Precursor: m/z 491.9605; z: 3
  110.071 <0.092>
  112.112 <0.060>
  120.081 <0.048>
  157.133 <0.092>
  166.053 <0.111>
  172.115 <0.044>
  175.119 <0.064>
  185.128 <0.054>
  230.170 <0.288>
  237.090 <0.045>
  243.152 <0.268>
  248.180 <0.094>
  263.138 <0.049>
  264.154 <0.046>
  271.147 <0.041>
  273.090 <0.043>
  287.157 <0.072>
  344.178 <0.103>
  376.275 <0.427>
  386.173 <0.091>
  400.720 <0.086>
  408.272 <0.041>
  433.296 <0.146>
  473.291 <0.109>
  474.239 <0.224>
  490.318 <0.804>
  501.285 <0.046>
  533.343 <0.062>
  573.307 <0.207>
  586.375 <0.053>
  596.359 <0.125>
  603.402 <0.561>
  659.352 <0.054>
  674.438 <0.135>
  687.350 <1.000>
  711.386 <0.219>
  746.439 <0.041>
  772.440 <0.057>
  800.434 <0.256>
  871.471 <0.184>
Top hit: (+229.16)-DEVNLALNK(+229.16) [firm, 99%]
Error: -0.5 ppm | Explained intensity: 69% | Backbone bonds with an ion: 7 of 8 | Measured neutral mass: 1472.860 Da | Stretches of unproven order: D1-E2
Assigned peaks:
376.275  y_1 +K(+229.16)
490.318  y_2 +N
603.402  y_3 +L
674.438  y_4 +A
474.239  b_2 +(+229.16)-DE
573.307  b_3 +V
687.350  b_4 +N
800.434  b_5 +L
871.471  b_6 +A
473.291  y_2-17
586.375  y_3-17
659.352  a_4
772.440  a_5
157.133  internal LA-28
185.128  internal LA
230.170  cleaved tag

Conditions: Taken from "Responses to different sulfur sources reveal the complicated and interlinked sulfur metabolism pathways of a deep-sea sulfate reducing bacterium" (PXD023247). This one is from Oceanidesulfovibrio marinus. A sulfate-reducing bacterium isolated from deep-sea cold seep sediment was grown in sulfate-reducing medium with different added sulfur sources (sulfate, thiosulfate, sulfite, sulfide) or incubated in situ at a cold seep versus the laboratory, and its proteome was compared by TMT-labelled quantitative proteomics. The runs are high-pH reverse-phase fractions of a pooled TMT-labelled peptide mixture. Sample conditions: run type: fraction series; strain: CS1; material: cells. The digest was prepared with trypsin. Spectra were recorded on Q Exactive Plus using HCD fragmentation.